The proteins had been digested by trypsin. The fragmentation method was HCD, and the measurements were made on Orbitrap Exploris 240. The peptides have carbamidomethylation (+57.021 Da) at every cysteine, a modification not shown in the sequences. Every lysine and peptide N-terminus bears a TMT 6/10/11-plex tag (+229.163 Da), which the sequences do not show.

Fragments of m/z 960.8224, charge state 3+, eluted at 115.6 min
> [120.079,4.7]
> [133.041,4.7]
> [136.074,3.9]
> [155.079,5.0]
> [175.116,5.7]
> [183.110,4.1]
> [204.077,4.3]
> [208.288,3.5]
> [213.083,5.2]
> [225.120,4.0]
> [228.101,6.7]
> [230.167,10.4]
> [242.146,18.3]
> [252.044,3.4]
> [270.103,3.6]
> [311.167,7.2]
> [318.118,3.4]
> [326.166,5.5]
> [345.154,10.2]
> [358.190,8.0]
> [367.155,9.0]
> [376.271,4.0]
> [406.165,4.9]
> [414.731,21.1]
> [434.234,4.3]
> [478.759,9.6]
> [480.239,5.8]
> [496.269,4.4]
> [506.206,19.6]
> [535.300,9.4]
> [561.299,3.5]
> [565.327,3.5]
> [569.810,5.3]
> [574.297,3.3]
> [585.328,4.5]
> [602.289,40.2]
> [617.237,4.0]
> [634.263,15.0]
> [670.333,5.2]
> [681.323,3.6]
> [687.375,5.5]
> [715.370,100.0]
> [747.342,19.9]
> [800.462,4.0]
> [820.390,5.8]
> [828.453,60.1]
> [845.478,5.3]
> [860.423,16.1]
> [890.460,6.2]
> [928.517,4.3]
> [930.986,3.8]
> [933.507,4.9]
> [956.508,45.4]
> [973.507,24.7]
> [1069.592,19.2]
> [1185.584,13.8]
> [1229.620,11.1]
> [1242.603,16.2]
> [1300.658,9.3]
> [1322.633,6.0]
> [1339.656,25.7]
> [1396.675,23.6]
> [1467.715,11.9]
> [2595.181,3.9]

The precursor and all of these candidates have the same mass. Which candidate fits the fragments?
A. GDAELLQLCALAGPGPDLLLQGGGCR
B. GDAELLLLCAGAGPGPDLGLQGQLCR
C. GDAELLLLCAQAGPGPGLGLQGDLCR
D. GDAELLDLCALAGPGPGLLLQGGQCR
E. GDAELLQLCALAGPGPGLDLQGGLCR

Choice A, GDAELLQLCALAGPGPDLLLQGGGCR. b and y ions that find a matching peak: 18 for A, 5 for B, 10 for C, 4 for D and 14 for E.

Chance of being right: 99%
Annotated peaks: 715.370 = b5 | 828.453 = b6 | 956.508 = b7 | 602.289 = b4 | 1339.656 = y13 | 973.507 = y9 | 1396.675 = y14 | 747.342 = y7 | 506.206 = y5 | 1069.592 = b8 | 242.146 = internal LQ | 1242.603 = y12 | 860.423 = y8 | 634.263 = y6 | 1185.584 = y11 | 1467.715 = y15 | 1229.620 = b9 | 230.167 = intact tag | 345.154 = internal LCA | 1300.658 = b10 | 367.155 = internal PGPD | 1322.633 = y13-NH3 | 480.239 = internal PGPDL | 175.116 = y1 | 687.375 = a5 | 326.166 = internal PDL | 213.083 = internal PD | 670.333 = y13++ | 155.079 = internal GP | 133.041 = C(cam) immonium | 928.517 = a7 | 617.237 = y6-NH3 | 800.462 = a6 | 270.103 = internal GPD | 318.118 = y2-NH3 | 574.297 = a4